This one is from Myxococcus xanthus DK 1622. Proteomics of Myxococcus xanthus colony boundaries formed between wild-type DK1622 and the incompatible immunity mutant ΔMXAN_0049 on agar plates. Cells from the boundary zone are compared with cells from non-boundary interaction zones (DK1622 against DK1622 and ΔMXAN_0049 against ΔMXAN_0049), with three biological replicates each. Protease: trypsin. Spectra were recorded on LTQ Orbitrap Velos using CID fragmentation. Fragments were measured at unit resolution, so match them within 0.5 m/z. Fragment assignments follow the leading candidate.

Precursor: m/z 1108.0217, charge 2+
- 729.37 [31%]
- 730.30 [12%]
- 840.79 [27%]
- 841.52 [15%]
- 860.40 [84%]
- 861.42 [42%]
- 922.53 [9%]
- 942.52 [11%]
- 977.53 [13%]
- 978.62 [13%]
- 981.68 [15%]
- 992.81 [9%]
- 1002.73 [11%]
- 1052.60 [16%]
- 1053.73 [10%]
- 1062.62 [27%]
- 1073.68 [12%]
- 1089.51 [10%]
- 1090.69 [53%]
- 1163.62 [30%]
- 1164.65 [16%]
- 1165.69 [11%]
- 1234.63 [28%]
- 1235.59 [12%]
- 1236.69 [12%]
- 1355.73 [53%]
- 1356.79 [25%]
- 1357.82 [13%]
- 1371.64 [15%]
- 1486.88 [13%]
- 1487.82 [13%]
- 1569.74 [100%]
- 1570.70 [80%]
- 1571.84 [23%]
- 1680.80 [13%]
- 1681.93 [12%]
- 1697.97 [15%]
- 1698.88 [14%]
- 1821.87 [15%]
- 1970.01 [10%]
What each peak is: y6 729.37 | y7 +M 860.40 | y9 +SD 1062.62 | y10 +T 1163.62 | y11 +A 1234.63 | y12 +H 1371.64 | y14 +PT 1569.74 | y15 +Q 1697.97 | y17²⁺ +SV 942.52 | b9 981.68 | b10 +A 1052.60 | b13 +TSD 1355.73 | b14 +M 1486.88 | b18 1970.01 | y15-NH3 1680.80 | y6 13C 730.30 | y7 13C 861.42 | b10 13C 1053.73 | y10 13C 1164.65 | y11 13C 1235.59 | b13 13C 1356.79 | b14 13C 1487.82 | y14 13C 1570.70 | y15-NH3 13C 1681.93 | y15 13C 1698.88
Leading candidate: FIASVQPTHATSDMPWAEAR (0.90)
Error: -10.8 ppm; Share of listed intensity explained: 74%; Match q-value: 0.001; Observed mass: 2214.029 Da; Residues whose order the peaks leave open: F1-A3, S4-V5, P7-T8, S12-D13, P15-E18, A19-R20